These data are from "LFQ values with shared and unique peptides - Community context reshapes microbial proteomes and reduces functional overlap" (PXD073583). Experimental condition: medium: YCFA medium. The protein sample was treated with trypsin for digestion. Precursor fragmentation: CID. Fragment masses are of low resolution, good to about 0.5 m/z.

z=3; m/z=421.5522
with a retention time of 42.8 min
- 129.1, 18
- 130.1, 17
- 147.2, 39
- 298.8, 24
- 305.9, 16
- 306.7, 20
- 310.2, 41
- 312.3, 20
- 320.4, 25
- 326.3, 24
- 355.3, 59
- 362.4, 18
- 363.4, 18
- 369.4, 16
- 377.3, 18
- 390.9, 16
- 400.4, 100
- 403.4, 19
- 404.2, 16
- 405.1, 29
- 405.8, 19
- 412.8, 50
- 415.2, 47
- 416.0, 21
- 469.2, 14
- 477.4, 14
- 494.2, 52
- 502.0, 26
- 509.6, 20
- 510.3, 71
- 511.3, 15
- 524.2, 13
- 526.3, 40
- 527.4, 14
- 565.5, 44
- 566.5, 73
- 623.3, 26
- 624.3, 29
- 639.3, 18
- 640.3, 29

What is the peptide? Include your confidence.
M[+15.9949]IHEIIAEYK (0.95)

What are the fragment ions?
147.2	y(1) +K
310.2	y(2) +Y
510.3	y(4) +AE
623.3	y(5) +I
312.3	y(5)++
502.0	y(8)++ +HEI
640.3	b(5)
377.3	b(6)++ +I
412.8	b(7)++ +A
477.4	b(8)++ +E
129.1	y(1)-H2O
511.3	y(4) isotope

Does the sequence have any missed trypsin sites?
None were missed.

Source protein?
Putative endopeptidase (SAMN02745229_03745, A0A1M6EM26, Butyrivibrio fibrisolvens), residues 392 to 401.

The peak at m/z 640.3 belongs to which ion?
m/z 640.3, ion b(5), the first 5 residues (MIHEI), charge 1+.

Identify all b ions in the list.
b5, b6, b7 and b8.